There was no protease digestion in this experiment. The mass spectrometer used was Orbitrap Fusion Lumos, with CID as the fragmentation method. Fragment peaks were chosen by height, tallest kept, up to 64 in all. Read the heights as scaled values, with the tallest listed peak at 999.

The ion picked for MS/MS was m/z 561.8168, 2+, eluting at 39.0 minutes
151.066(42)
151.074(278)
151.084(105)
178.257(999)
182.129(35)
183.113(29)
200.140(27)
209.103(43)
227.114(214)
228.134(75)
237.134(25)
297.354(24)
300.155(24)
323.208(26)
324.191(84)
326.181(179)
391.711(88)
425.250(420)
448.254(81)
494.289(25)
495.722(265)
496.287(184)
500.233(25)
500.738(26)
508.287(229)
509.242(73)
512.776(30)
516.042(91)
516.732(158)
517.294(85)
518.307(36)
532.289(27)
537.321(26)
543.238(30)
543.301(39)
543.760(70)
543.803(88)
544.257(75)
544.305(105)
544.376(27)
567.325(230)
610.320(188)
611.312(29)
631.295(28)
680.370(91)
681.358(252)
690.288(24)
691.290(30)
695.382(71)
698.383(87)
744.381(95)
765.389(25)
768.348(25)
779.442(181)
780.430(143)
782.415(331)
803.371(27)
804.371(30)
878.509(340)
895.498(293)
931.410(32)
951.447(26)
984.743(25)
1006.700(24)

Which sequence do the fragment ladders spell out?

The uncharged mass of the precursor at m/z 561.8168 (2+) is 1121.619 Da.

Beginning at water plus a proton (19.018), read the y ions from the C-terminus:
y2 227.114: +208.096 = maybe A + H; order not shown
y3 326.181: +99.067 = V
y4 425.250: +99.069 = V
y5 496.287: +71.037 = A
y6 567.325: +71.038 = A
y7 695.382: +128.057 = Q
y8 782.415: +87.033 = S
y9 895.498: +113.083 = L/I
Mass difference, last y ion to MH+: 227.13 = maybe A + R, or L/I + N, or Q + V; order not shown

b ions in order from the N-terminus, measured from a proton (1.007):
b2 228.134: +227.127 = maybe A + R, or L/I + N, or Q + V; order not shown
b ion 698.383: +470.249 = a stretch that the mass alone does not identify

The steps fix [227.127]LSQAAVV[208.096], where a mass stands for residues that they leave open. Mass does not tell L from I, so L stands for either.

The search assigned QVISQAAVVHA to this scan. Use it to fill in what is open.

The gap of 227.127 is QV, calculated 227.127.
The gap of 208.096 is HA, calculated 208.096.
Total: 1121.619 Da calculated, 1121.619 Da from the precursor.

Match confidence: 99%
Peak annotations: 227.11 (y2), 326.18 (y3), 425.25 (y4), 496.29 (y5), 567.33 (y6), 695.38 (y7), 782.42 (y8), 391.71 (y8++), 895.50 (y9), 448.25 (y9++), 228.13 (b2), 698.38 (b7), 517.29 (b10++), 209.10 (y2-H2O), 765.39 (y8-NH3), 323.21 (b3-H2O), 324.19 (b3-NH3), 610.32 (b6-NH3), 680.37 (b7-H2O), 681.36 (b7-NH3), 779.44 (b8-H2O), 780.43 (b8-NH3), 878.51 (b9-H2O), 508.29 (b10-H2O++), 200.14 (a2), 237.13 (internal VH)